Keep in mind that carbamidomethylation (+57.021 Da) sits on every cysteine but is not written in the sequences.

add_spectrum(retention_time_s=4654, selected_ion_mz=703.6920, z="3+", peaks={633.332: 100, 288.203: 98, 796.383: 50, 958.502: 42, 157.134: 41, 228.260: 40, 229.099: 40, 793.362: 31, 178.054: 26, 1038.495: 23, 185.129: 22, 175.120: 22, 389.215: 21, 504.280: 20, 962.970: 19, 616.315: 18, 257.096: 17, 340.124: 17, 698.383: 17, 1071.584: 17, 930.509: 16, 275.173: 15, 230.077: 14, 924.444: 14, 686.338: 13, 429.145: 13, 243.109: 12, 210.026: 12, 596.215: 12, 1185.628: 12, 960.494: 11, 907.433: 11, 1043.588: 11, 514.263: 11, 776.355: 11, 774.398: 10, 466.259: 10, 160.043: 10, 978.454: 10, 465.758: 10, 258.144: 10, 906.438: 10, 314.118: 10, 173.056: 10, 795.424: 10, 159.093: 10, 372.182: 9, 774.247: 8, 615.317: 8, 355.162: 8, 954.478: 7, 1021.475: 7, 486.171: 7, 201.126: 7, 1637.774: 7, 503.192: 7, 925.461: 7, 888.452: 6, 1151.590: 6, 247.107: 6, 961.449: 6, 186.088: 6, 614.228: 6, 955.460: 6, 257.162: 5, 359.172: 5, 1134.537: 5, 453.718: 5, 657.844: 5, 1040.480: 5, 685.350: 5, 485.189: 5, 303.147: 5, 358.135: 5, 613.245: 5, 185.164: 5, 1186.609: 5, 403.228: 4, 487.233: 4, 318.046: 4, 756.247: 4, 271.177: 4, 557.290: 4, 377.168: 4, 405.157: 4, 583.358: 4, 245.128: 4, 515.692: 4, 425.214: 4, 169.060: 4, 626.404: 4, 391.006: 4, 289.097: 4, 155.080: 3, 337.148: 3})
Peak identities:
175.120	y1
288.203	y2
403.228	y3
504.280	y4
796.383	y6
924.444	y7
1038.495	y8
906.438	y14++
962.970	y15++
185.129	b2
583.358	b5
698.383	b6
958.502	b8
1071.584	b9
1185.628	b10
271.177	y2-NH3
615.317	y5-H2O
453.718	y7-H2O++
1134.537	y9-NH3
389.215	b7-H2O++
157.134	a2
930.509	a8
1043.588	a9
243.109	internal NQ
514.263	internal LERD
Likeliest peptide: ALLERDPYLNQYETDIR - 0.99
Mods: none; Molecular formula: C93H145N25O31; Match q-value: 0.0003; Observed mass: 2108.054 Da; Residues the ladder does not order: A1-L2, E4-R5, P7-Y8, Y12-E13

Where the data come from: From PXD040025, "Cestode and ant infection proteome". Sample organism: Temnothorax nylanderi. Proteins were cut into peptides with trypsin. Tandem mass spectra were obtained on Q Exactive HF by means of HCD fragmentation.